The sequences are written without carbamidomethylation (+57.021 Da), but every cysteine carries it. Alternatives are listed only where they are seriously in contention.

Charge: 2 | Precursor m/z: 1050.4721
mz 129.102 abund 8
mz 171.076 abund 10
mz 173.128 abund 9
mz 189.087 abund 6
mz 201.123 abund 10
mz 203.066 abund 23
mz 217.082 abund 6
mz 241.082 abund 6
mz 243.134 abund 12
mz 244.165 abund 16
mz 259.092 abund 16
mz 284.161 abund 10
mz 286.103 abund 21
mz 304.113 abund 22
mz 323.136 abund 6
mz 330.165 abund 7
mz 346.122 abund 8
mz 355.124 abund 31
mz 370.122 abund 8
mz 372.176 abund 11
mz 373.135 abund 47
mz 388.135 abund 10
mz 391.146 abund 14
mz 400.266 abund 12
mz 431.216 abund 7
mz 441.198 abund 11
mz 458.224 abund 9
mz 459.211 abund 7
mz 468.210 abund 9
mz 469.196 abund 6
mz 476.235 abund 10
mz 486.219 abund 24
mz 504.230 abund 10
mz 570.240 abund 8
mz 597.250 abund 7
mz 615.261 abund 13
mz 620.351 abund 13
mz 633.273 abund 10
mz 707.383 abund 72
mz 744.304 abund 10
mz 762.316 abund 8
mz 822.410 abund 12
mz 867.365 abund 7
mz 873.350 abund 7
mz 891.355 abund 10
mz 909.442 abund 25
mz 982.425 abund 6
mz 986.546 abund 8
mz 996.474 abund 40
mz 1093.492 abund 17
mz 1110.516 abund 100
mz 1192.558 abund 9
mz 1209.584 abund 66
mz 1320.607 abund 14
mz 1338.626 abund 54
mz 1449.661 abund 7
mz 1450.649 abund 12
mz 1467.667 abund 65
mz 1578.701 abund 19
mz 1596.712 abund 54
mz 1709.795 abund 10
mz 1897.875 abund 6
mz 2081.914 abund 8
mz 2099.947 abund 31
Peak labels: y2 244.165, y3 400.266, y5 620.351, y6 707.383, y7 822.410, y8 909.442, y9 996.474, y10 1110.516, y11 1209.584, y12 1338.626, y13 1467.667, y14 1596.712, y15 1709.795, y17 1897.875, b2 203.066, b3 304.113, b4 391.146, b5 504.230, b6 633.273, b7 762.316, b8 891.355, y1-18 129.102, y10-17 1093.492, y11-17 1192.558, y12-18 1320.607, y13-18 1449.661, y13-17 1450.649, y14-18 1578.701, b3-18 286.103, b4-18 373.135, b5-18 486.219, b6-18 615.261, b7-18 744.304, b8-18 873.350, a5 476.235, parent 2099.947, internal-TS-18 171.076, internal-SL-28 173.128, internal-TS 189.087, internal-SL 201.123, internal-DT 217.082, internal-EE-18 241.082, internal-LE 243.134, internal-EE 259.092, internal-SLE 330.165, internal-EEE-18 370.122, internal-LEE 372.176, internal-EEE 388.135, internal-TSLE 431.216, internal-SLEE 459.211
Possible identities:
1) SDTSLEEEVNSSDSGYRPK (prob. 0.99)
Mods: none; Elemental formula: C85H134N24O38; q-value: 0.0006; Residues the ladder does not order: S1-D2, G15-Y16, P18-K19

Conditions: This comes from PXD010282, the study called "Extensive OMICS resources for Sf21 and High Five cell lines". Species listed for the study: Spodoptera frugiperda and Trichoplusia ni. Sample conditions: strain: Sf21; material: cells; extract: tryptic peptides, high pH reversed-phase prefractionated; method: MaxQuant Andromeda peak list, HCD FTMS. The sample was digested using trypsin. The software merged each recognised isotope cluster into one peak at charge 1.